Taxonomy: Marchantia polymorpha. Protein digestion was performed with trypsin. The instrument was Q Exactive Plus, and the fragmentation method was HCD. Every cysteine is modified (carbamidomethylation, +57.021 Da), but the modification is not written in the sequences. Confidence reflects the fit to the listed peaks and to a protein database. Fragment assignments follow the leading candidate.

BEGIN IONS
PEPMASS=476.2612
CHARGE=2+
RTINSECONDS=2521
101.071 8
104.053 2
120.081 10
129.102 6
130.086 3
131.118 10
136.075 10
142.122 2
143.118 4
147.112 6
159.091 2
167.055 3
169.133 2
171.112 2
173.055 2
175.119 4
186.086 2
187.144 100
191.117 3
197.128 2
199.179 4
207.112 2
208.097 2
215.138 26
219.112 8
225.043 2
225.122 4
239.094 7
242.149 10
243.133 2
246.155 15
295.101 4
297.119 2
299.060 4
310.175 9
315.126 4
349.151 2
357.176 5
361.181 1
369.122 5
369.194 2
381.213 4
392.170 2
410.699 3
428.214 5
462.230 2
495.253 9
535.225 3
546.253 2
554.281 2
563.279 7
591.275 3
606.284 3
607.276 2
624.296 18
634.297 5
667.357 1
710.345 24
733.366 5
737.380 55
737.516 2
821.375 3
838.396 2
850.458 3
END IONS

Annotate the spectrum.
y1 +K 147.112, y2 +Y 310.175, y3 +A 381.213, y4 +N 495.253, y5 +E 624.296, y6 +I 737.380, y6 2+ 369.194, y7 +L 850.458, b2 +TL 215.138, y1-H2O 129.102, y1-NH3 130.086, y5-H2O 606.284, b2-H2O 197.128, b5-NH3 554.281, a2 187.144, int. NA 186.086, int. IE-H2O 225.122, int. IE 243.133, int. NAY 349.151, int. IEN 357.176, int. IENA 428.214, Imm-Y 136.075

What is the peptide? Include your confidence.
TLIENAYK
Match probability: 0.99
Alternative assignments: none in contention
Apparently also in the isolation window: LQFTTDAR/2 at m/z 476.25, with y1 175.119, b2 242.149, y2 246.155, y3 361.181, y4 462.230, y5 563.279, y6 710.345